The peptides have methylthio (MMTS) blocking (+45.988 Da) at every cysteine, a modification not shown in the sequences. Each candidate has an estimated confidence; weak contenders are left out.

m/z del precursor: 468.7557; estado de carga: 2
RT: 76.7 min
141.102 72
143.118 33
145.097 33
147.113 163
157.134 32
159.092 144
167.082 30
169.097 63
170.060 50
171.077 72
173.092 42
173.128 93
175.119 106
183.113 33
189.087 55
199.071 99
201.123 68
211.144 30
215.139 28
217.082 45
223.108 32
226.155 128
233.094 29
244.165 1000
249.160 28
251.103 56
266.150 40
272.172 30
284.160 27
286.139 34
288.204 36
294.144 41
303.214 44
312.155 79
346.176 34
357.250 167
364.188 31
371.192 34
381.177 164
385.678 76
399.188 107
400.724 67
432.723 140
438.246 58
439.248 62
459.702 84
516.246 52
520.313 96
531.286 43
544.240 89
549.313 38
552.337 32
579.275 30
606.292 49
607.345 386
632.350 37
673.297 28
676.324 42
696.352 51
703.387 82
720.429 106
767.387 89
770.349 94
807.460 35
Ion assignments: y1 147.113; y2 244.165; y3 357.250; y4 520.313; y5 607.345; y6 720.429; y7 807.460; b2 217.082; y2-H2O 226.155; b2-H2O 199.071; b3-H2O 312.155; b4-H2O 399.188; a2 189.087; internal-SL-CO 173.128; internal-SL-H2O 183.113; internal-SL 201.123; internal-IP 211.144; internal-SY-CO 223.108; internal-SY-H2O 233.094; internal-SY 251.103; internal-LSY-H2O 346.176; internal-LSY 364.188
Sequence: ESLSYIPK (very high, 99%)
Modifications: none
Monoisotopic mass: 935.4964 Da
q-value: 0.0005
Measured neutral mass: 935.497 Da

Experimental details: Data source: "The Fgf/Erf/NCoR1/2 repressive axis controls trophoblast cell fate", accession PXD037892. Taxonomy: Mus musculus. The sample: strain: TSGFP trophoblast stem cell line; material: trophoblast stem cells; genotype: Tbl1x-3xFlag overexpression; treatment: PD0325901; dose: 3 µM; extract: anti-FLAG co-immunoprecipitation of nuclear extract, on-bead digest; method: Orbitrap Fusion Lumos. The protease here was trypsin. Frag. method: HCD.